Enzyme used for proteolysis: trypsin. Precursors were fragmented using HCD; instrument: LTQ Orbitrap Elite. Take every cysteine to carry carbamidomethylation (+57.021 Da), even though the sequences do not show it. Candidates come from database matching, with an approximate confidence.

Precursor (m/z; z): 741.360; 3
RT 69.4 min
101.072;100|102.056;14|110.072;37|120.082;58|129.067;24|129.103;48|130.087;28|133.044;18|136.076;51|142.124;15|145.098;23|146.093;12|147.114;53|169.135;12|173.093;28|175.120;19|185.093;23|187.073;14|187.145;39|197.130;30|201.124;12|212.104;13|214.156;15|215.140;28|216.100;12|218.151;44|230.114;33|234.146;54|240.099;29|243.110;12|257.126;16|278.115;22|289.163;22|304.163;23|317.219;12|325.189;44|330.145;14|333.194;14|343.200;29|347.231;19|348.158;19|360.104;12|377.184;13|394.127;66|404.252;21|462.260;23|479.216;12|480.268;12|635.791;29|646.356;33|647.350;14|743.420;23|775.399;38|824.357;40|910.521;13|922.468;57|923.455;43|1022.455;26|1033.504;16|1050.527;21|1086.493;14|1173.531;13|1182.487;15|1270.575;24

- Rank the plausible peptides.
  LTQIDDETQQQFENQSVAK (very high, 99%)

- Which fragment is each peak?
  101.07 imm(Q) | 102.06 imm(E) | 120.08 imm(F) | 129.10 y1-18 | 130.09 y1-17 | 147.11 y1 | 187.15 a2 | 197.13 b2-18 | 201.12 y2-17 | 215.14 b2 | 218.15 y2 | 317.22 y3 | 325.19 b3-18 | 330.15 internal NQS | 343.20 b3 | 360.10 internal DDE | 404.25 y4 | 646.36 y6 | 775.40 y7 | 922.47 y8 | 1033.50 y9-17 | 1050.53 y9

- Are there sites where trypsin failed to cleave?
  None were missed.

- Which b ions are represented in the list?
  b2 and b3.